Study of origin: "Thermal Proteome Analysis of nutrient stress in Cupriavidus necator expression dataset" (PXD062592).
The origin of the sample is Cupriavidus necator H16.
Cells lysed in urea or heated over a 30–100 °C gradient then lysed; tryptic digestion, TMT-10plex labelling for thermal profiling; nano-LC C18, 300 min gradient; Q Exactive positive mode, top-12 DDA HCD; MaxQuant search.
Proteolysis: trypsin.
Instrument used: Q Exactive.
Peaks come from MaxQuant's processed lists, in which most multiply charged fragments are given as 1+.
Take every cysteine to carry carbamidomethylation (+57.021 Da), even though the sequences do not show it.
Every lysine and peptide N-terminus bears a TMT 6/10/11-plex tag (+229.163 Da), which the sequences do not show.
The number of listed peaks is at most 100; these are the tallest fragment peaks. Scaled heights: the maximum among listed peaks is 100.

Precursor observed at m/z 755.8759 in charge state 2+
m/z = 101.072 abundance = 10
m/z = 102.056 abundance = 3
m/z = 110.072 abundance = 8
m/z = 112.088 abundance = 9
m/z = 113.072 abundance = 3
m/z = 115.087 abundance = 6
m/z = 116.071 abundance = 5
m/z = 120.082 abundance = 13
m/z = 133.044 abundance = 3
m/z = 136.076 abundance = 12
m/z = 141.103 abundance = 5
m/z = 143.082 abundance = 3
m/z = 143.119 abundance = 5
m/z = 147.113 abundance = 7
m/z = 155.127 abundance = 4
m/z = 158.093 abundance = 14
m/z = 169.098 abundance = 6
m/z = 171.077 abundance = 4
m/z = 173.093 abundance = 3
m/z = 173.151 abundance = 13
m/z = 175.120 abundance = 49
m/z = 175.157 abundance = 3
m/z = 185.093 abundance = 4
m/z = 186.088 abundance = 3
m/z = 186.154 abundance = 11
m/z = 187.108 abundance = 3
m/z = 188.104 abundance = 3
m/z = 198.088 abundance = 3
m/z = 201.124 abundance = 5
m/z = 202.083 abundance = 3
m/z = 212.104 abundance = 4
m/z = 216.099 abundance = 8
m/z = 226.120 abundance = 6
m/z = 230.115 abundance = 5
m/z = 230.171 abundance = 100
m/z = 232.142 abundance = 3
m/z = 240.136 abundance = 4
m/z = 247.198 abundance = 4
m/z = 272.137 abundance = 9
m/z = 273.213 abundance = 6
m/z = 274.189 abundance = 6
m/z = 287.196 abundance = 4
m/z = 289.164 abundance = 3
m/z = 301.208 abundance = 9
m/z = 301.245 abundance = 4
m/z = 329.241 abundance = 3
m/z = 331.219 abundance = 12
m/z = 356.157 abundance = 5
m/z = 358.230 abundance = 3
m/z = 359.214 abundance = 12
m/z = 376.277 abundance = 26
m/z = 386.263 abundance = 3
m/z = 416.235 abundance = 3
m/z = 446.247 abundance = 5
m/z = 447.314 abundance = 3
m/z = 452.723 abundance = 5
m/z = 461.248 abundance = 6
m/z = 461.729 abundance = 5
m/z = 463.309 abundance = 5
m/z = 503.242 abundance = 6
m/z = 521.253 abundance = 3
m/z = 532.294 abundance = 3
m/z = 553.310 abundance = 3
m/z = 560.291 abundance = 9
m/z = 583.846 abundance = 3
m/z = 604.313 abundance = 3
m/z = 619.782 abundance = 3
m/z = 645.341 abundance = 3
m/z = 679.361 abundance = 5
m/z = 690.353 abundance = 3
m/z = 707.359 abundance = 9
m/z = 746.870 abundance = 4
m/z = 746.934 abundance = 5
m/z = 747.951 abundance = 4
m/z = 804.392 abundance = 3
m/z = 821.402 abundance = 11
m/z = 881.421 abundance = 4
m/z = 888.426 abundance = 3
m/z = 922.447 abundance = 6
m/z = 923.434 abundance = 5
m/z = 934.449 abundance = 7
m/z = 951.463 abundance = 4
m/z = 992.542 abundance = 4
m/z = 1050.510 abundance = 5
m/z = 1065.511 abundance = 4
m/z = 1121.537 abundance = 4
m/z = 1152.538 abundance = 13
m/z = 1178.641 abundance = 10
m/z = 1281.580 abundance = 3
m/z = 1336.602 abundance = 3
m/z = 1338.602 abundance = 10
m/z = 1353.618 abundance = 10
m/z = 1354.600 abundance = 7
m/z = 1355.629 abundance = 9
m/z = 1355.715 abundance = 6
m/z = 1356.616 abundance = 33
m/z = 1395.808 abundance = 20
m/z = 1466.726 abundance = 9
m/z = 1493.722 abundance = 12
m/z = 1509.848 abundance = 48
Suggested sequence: ESNFNTQATNR
Conf.: near certain, 99%
Modified residues: only the fixed ones | Molecular formula: C59[13C]4H100N19[15N]O23 | Calculated mass: 1509.7375 Da | Mass error: -0.1 ppm | Explained intensity: 41% | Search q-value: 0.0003 | From protein: Lysozyme C (LYZ, P00698) | Location: 53-63 | Precursor neutral mass: 1509.737 Da | Specificity: one end was not made by the enzyme | Order taken from the database: none
What each peak is: y(1) at 175.120, y(2) at 289.164, y(4) at 461.248, y(6) at 690.353, y(7) at 804.392, y(8) at 951.463, y(9) at 1065.511, y(10) at 1152.538, b(1) at 359.214, b(2) at 446.247, b(3) at 560.291, b(4) at 707.359, b(5) at 821.402, b(6) at 922.447, b(7) at 1050.510, b(8) at 1121.537, y(1)-NH3 at 158.093, y(2)-NH3 at 272.137, y(8)-NH3 at 934.449, a(1) at 331.219, a(3) at 532.294, a(4) at 679.361, parent-H2O^2 at 746.870, imm Q at 101.072, imm E at 102.056, imm R-NH3 at 112.088, imm F at 120.082, intact tag at 230.171